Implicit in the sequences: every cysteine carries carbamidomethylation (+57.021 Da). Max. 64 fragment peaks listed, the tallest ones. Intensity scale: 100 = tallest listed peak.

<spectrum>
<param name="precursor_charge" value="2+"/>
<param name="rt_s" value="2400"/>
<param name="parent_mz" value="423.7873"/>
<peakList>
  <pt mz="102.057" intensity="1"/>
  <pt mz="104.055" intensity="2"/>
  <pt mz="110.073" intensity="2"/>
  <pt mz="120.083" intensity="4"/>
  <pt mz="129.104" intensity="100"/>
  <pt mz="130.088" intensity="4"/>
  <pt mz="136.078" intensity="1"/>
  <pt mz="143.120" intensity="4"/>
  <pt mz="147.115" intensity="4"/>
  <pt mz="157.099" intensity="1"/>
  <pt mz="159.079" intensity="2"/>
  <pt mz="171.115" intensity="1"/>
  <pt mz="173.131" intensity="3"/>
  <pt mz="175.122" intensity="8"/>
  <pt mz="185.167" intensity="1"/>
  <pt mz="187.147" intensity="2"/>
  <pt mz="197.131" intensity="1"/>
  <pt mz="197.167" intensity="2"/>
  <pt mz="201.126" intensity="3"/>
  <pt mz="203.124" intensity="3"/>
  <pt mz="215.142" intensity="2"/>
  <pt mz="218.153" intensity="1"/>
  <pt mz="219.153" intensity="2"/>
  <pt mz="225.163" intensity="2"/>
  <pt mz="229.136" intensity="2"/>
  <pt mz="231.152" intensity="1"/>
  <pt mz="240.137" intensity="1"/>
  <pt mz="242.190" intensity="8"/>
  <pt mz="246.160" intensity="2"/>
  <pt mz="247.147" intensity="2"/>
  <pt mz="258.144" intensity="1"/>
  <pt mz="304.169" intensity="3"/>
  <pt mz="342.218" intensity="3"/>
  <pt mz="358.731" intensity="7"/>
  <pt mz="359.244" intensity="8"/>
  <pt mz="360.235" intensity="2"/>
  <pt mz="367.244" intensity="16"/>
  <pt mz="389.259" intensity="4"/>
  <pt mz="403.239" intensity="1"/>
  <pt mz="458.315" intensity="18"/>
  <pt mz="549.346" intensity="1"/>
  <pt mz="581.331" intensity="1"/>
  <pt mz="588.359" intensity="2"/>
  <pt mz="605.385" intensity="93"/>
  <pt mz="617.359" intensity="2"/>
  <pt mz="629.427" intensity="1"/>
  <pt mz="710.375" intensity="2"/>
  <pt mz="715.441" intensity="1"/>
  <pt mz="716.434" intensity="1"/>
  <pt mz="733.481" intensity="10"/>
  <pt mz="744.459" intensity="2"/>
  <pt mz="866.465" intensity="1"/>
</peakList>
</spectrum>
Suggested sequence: IKFVLAR
Posterior probability: 99%
Explained intensity: 54%
Bond coverage: 6 of 6
Residues the ladder does not order: none
Annotated peaks: 605.385 (y5); 458.315 (y4); 367.244 (y6^2); 733.481 (y6); 242.190 (b2); 359.244 (y3); 175.122 (y1); 358.731 (y6-NH3^2); 120.083 (immonium F); 389.259 (b3); 342.218 (y3-NH3); 246.160 (y2); 247.147 (FV internal); 229.136 (y2-NH3); 360.235 (FVL internal); 225.163 (b2-NH3); 219.153 (FV-CO internal); 588.359 (y5-NH3)

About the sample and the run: Experimental condition: material: bacterial cells; medium: meat simulation medium; time: exponential growth phase. Cleavage enzyme: trypsin. Instrument and fragmentation method: Q Exactive HF-X, HCD.